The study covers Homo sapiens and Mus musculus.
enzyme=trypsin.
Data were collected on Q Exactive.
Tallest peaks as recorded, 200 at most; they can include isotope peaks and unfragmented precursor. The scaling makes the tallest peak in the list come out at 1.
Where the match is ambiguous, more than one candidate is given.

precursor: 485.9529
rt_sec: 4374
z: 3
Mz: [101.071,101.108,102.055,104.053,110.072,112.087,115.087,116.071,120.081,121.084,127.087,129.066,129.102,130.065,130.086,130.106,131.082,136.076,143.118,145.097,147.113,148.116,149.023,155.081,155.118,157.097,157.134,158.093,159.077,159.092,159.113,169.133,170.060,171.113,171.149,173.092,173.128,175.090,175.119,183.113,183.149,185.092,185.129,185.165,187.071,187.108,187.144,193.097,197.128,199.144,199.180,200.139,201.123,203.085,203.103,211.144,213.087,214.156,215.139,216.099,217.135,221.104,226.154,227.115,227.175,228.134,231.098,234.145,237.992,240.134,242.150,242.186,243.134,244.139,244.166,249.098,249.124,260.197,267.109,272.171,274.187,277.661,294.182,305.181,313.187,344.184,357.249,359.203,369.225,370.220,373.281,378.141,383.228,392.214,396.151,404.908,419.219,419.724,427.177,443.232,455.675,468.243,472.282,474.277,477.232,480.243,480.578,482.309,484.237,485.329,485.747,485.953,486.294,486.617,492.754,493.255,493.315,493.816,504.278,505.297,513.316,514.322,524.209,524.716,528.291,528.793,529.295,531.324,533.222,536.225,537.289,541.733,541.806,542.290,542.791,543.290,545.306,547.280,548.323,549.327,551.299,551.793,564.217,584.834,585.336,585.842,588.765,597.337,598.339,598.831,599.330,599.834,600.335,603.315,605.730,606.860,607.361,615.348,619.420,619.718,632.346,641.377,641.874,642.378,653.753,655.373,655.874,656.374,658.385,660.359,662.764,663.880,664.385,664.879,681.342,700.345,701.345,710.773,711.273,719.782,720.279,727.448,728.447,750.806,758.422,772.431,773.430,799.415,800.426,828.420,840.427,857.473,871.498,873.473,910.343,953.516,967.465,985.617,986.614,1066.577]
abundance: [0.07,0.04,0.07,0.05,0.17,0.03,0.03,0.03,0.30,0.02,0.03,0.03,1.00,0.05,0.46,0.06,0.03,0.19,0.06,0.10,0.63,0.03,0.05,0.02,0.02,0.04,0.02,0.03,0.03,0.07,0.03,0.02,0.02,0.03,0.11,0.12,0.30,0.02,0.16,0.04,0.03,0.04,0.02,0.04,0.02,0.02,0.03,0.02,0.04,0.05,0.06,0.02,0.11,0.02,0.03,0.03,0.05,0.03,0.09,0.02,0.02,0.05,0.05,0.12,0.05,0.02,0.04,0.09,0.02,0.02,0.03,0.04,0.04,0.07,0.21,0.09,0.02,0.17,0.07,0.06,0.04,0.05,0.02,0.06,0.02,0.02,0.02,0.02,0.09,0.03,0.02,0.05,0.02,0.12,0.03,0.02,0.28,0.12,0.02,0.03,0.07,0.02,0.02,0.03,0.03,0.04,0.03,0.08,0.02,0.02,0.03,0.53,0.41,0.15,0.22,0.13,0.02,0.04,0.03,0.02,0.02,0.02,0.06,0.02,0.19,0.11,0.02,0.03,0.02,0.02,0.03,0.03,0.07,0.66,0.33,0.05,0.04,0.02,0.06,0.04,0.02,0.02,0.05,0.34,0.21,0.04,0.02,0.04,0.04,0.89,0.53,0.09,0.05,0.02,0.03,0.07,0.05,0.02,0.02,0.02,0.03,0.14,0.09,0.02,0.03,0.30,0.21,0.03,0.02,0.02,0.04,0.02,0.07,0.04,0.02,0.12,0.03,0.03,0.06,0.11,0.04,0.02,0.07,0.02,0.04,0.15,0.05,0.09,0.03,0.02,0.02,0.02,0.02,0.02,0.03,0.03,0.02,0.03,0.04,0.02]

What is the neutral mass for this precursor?
Subtract 1.00728 from the m/z and multiply the result by 3: 1454.837 Da.

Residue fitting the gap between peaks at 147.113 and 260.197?
gap=113.084; residue=leucine or isoleucine (L/I); residue mass=113.084

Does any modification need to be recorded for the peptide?
Nope.

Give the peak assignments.
101.108  K immonium
112.087  R-NH3 immonium
120.081  F immonium
121.084  F immonium M+1
129.102  y1-H2O
130.086  y1-NH3
130.106  y1-H2O M+1
147.113  y1
148.116  y1 M+1
187.144  y3²⁺
227.115  b2-NH3
242.186  y2-H2O
244.139  b2
260.197  y2
277.661  b5²⁺
373.281  y3
404.908  y11³⁺
419.219  b8²⁺
419.724  b8²⁺ M+1
484.237  b9-NH3²⁺
485.953  precursor³⁺
492.754  b9²⁺
493.255  b9²⁺ M+1
537.289  b5-NH3
542.290  b10²⁺
542.791  b10²⁺ M+1
543.290  b10²⁺ M+2
598.831  b11²⁺
599.330  b11²⁺ M+1
599.834  b11²⁺ M+2
600.335  b11²⁺ M+3
606.860  y11²⁺
607.361  y11²⁺ M+1
619.420  y5
655.373  b12²⁺
655.874  b12²⁺ M+1
656.374  b12²⁺ M+2
967.465  b9-NH3

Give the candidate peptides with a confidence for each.
SRPGRPADFVLLK
Estimated confidence: very strong